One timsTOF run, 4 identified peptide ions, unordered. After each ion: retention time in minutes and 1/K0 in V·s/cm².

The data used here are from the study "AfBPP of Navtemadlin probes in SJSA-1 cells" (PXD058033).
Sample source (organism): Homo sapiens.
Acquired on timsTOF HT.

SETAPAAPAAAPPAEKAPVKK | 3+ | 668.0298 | 5.0 min | 0.908
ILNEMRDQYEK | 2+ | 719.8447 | 7.1 min | 1.036
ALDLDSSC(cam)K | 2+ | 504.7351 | 6.2 min | 0.862
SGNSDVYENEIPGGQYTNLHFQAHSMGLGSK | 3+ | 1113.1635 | 14.0 min | 1.142